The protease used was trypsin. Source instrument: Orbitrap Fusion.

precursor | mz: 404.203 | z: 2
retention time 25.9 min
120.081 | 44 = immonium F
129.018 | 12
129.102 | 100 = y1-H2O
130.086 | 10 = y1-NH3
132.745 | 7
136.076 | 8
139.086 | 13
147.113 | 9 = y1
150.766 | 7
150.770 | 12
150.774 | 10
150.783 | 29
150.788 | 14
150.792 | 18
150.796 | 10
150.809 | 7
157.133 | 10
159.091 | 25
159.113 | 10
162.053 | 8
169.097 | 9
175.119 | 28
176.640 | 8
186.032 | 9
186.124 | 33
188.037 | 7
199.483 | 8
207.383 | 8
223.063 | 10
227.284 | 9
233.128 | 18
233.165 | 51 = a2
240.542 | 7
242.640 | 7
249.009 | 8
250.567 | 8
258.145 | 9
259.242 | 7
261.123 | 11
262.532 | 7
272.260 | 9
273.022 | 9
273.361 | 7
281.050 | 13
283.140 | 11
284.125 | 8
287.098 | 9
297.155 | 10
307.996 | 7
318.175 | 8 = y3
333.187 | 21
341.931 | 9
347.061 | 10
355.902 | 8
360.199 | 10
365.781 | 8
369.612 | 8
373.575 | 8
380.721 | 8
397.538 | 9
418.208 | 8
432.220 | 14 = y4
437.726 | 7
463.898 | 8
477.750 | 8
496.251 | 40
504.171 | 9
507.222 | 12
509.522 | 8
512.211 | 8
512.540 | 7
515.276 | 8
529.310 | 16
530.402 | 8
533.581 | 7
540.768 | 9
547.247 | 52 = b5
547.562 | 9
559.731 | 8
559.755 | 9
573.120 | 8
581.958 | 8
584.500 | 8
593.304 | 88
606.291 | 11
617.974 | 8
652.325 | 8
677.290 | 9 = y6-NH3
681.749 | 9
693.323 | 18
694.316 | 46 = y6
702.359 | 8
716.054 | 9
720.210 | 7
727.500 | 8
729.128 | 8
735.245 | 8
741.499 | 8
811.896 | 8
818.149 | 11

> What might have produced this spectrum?
LFDNGNK
Chance of being right: 99%

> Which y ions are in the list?
y1, y3, y4 and y6.

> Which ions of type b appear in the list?
b5.

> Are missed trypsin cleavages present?
None present.